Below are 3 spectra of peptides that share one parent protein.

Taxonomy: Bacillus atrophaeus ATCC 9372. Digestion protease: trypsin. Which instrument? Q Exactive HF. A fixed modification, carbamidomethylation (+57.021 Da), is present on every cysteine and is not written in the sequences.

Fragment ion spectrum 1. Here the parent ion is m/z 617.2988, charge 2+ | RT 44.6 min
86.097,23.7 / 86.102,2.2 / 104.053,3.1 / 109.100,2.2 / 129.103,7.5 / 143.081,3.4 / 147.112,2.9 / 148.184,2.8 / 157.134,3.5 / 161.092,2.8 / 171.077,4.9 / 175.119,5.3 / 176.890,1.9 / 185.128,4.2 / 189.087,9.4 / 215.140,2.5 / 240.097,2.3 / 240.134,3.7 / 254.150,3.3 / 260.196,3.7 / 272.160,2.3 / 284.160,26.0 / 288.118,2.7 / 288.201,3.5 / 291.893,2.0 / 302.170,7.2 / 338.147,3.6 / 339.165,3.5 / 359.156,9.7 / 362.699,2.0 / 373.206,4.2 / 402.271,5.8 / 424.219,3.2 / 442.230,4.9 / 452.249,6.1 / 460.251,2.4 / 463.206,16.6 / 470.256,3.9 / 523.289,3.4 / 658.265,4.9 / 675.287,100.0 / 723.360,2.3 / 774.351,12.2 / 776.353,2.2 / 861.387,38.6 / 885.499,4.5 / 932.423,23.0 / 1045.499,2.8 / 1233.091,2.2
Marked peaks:
L/I immonium 86.10
LA-CO internal 157.13
a2 161.09
b2-H2O 171.08
y1 175.12
LA internal 185.13
b2 189.09
TL internal 215.14
LAS-H2O internal 254.15
LAS internal 272.16
b3-H2O 284.16
b3 302.17
y5++ 338.15
b4 373.21
b5-H2O 442.23
y3 463.21
y5-NH3 658.27
y5 675.29
y6 774.35
y7 861.39
y8 932.42
y9 1045.50
Suggested sequence: STLASVPDCQR (confidence 99%)

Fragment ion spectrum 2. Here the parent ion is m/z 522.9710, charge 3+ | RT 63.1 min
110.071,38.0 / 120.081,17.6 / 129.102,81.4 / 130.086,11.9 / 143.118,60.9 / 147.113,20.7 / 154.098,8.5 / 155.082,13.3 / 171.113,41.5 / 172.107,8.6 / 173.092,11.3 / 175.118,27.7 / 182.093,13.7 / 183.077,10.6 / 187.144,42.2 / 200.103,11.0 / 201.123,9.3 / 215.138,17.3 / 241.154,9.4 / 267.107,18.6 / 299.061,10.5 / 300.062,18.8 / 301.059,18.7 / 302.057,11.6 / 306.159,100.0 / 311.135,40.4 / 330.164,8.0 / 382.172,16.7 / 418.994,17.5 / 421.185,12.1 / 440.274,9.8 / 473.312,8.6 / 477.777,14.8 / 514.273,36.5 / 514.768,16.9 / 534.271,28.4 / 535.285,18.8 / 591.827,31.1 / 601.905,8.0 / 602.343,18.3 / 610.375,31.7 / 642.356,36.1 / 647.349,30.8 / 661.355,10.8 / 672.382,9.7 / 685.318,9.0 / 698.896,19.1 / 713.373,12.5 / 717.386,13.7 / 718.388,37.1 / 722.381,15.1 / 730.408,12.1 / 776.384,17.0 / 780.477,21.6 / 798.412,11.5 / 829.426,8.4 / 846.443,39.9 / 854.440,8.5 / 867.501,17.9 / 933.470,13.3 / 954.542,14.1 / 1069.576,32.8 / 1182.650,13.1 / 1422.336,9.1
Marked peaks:
H immonium 110.07
a2 143.12
b2 171.11
y1 175.12
TLD internal 330.16
y3 440.27
y9++ 477.78
y10++ 535.29
y11++ 591.83
y5 610.38
y12++ 642.36
y13++ 698.90
y7 780.48
y8 867.50
y9 954.54
y10 1069.58
y11 1182.65
Suggested sequence: AVITLDSSGIGLHKR (confidence 99%)
Probably mixed in: QAQAILDMR (2+), giving b2 200.10, y2 306.16, y3 421.19, y4 534.27, y5 647.35, y6 718.39, y7 846.44

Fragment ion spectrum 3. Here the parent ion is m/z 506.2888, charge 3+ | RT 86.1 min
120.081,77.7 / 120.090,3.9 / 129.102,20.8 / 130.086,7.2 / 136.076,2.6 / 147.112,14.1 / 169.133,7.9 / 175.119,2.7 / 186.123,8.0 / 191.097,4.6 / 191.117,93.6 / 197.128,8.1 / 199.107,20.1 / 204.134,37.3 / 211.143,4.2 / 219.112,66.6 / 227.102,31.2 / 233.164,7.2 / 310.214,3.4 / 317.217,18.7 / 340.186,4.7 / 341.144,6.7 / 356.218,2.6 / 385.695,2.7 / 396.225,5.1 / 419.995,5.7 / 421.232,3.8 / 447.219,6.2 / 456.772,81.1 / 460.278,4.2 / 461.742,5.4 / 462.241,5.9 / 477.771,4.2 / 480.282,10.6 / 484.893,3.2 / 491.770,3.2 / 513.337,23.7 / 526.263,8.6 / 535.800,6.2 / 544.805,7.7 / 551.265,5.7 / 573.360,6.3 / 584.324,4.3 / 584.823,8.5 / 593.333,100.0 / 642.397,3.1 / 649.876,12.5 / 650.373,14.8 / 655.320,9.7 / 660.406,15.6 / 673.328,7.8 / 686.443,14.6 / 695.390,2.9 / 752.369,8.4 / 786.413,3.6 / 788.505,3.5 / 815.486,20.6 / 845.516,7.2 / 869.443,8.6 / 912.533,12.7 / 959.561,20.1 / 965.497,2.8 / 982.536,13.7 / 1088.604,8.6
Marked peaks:
F immonium 120.08
y1-H2O 129.10
y1-NH3 130.09
y1 147.11
PV-CO internal 169.13
y2-H2O 186.12
a2 191.12
PV internal 197.13
PE-CO internal 199.11
y2 204.13
IP internal 211.14
b2 219.11
PE internal 227.10
PVI internal 310.21
y3 317.22
IPE internal 340.19
PEN internal 341.14
y9++ 480.28
y5 513.34
PENGK internal 526.26
y10-H2O++ 535.80
y10++ 544.81
y11-H2O++ 584.32
y11-NH3++ 584.82
y11++ 593.33
y12++ 649.88
y12++ iso1 650.37
y6 660.41
PENGKF internal 673.33
y7 788.51
y8 845.52
y9 959.56
y10 1088.60
Suggested sequence: AFIPENGKFPVIGK (confidence 99%)

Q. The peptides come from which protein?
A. Methylase with RNA interaction domain (BATR1942_08940, A0ABM5LXW3).

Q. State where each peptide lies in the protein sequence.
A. AFIPENGKFPVIGK (84-97), STLASVPDCQR (101-111), AVITLDSSGIGLHKR (150-164).

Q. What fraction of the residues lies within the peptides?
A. They cover 40 of 385 residues (10%).